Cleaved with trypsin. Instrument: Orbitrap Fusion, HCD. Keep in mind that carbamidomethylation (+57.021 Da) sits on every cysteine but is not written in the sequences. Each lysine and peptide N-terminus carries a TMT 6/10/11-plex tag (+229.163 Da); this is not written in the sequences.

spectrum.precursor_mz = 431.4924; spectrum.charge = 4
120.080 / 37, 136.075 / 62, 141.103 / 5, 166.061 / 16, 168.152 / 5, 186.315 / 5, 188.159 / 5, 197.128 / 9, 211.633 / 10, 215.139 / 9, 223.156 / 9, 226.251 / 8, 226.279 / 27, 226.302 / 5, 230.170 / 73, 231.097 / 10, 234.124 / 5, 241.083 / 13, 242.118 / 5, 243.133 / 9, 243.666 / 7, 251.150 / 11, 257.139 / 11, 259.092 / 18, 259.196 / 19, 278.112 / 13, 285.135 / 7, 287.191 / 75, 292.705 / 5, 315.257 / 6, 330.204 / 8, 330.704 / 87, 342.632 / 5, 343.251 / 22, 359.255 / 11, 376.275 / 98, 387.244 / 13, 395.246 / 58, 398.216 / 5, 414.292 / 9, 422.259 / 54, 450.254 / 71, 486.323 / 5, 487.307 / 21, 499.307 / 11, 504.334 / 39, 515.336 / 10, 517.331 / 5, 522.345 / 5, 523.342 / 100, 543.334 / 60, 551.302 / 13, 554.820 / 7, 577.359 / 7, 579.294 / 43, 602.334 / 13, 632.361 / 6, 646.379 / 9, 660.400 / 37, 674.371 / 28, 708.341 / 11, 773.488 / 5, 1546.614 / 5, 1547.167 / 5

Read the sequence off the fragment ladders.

The precursor m/z of 431.4924 at charge 4+ translates to a neutral mass of 1721.940 Da.

y-ion ladder, read starting at the C-terminus, from H2O plus a proton (19.018):
y1 376.275: +357.257 = K(+229.16)
y2 523.342: +147.067 = F
y3 660.400: +137.058 = H
y4 773.488: +113.088 = L/I
Spacing between the final y ion and MH+: 949.46 = a stretch that the mass alone does not identify

b series, read from the N-terminus, beginning at a proton (1.007):
b1 287.191: +286.184 = G with the terminal +229.16
b2 450.254: +163.063 = Y
b3 579.294: +129.040 = E
b4 708.341: +129.047 = E

Joining the ladders at b 708.341 and y 773.488: 242.13 = a gap, perhaps E + L/I

What the steps support is GYEE[gap 242.13]LHFK; they leave the rest open. L stands for leucine or isoleucine, which have the same mass.

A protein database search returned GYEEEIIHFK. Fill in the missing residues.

EI weighs 242.127, for the gap of 242.13.
Total: 1721.939 Da calculated, 1721.940 Da from the precursor.

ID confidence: 99%
Peak annotations: 120.080 is Imm-F, 136.075 is Imm-Y, 215.139 is int EI-28, 223.156 is int IH-28, 230.170 is whole tag, 231.097 is int EE-28, 241.083 is int EE-18, 243.133 is int EI, 251.150 is int IH, 257.139 is int HF-28, 259.092 is int EE, 259.196 is a1, 285.135 is int HF, 287.191 is b1, 330.704 is y3(2+), 376.275 is y1, 387.244 is y4(2+), 398.216 is int IHF, 422.259 is a2, 450.254 is b2, 499.307 is y6-18(2+), 523.342 is y2, 551.302 is a3, 579.294 is b3, 660.400 is y3, 708.341 is b4, 773.488 is y4